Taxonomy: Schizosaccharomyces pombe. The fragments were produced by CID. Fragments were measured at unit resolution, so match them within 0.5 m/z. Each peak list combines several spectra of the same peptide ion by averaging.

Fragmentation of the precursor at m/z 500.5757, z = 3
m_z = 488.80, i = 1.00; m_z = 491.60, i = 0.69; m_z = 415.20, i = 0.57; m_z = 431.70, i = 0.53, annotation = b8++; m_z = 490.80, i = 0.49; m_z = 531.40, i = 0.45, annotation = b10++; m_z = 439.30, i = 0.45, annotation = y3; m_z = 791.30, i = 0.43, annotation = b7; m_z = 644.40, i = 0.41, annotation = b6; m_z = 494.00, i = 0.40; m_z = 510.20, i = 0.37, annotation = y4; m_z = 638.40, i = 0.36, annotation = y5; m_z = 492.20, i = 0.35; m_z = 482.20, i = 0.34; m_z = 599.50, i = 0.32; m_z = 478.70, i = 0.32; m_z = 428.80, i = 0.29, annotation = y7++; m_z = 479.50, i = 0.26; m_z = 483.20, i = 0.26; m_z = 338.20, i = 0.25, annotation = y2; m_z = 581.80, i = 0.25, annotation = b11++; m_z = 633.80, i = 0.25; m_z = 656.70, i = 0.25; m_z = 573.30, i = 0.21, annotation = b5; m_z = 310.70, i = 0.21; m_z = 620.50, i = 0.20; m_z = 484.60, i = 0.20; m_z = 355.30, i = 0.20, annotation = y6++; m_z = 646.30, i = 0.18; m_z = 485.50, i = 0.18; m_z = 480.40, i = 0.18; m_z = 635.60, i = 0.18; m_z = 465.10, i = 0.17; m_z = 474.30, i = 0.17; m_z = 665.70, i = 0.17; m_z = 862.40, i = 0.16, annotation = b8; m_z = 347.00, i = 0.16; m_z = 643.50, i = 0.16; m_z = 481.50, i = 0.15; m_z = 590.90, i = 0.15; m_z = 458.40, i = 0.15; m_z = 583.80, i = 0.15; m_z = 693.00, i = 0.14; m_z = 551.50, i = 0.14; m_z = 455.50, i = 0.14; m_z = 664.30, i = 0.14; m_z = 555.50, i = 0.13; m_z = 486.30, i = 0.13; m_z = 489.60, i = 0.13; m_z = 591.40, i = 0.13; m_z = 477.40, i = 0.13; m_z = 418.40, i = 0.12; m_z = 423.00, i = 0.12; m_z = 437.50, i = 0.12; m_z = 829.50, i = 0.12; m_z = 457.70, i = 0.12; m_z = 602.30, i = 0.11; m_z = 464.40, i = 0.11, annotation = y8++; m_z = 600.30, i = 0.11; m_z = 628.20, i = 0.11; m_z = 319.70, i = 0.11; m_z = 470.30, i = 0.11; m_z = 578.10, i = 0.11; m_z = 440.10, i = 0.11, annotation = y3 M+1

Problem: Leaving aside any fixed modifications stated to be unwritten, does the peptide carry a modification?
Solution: Nope.

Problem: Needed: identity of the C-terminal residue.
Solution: Arginine, R.

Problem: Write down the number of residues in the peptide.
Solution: Length: 13 residues.

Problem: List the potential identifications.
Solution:
  SQELDAFAQATYR | 99%

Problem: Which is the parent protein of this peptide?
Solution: SWI/SNF and RSC complexes subunit ssr1 (ssr1, O13788), residues 466 to 478.

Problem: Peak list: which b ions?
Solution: b5, b6, b7, b8, b10 and b11.

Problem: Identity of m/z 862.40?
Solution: mz=862.40; ion=b8; description=the first 8 residues (SQELDAFA), charge 1+